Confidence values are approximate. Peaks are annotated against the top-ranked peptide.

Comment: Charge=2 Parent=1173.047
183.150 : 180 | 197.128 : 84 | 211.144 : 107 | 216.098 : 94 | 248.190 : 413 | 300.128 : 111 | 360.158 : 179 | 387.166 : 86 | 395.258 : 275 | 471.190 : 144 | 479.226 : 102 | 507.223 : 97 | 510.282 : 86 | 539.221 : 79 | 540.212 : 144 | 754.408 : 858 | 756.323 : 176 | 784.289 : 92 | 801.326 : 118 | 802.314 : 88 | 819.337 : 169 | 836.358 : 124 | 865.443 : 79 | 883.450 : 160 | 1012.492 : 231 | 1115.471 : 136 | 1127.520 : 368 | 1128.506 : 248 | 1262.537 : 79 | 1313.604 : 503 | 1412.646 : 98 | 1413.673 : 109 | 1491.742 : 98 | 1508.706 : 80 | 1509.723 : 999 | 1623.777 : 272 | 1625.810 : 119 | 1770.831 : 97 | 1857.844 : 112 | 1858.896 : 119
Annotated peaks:
- int PV, 197.128
- int SQ, 216.098
- y2, 248.190
- int QGN, 300.128
- int PFD, 360.158
- y3, 395.258
- b5-17, 471.190
- int PFDF, 507.223
- y4, 510.282
- y6, 754.408
- int PVWDEE, 756.323
- b8-17, 819.337
- b8, 836.358
- y7-18, 865.443
- y7, 883.450
- y8, 1012.492
- y9, 1127.520
- y10, 1313.604
- y11, 1412.646
- y12, 1509.723
- y13, 1623.777
- y14, 1770.831
- y15, 1857.844
Best hit: TSQGNSFNPVWDEEPFDFPK(+4) (confidence 90%)
Molecular formula: C107H141[2H]4N25O35 | Calculated monoisotopic mass: 2344.0586 Da | Share of listed intensity explained: 74% | Backbone bonds with an ion: 13 of 19 | From protein: 1-phosphatidylinositol 4,5-bisphosphate phosphodiesterase beta-3 (PLCB3, Q01970) | Residues: 766-785 | Precursor neutral mass: 2344.079 Da | Order not shown by the fragments: T1-N5, P15-F16, P19-K20

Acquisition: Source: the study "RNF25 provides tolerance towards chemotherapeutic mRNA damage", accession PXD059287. Sample from Homo sapiens. Experimental condition: strain: HAP1; material: cells; dose: 5 µM; time: 4 hours; extract: diGly (ubiquitin remnant) peptide enrichment. Peptides were generated by digestion with trypsin. Recorded with HCD fragmentation (instrument: Q Exactive Plus).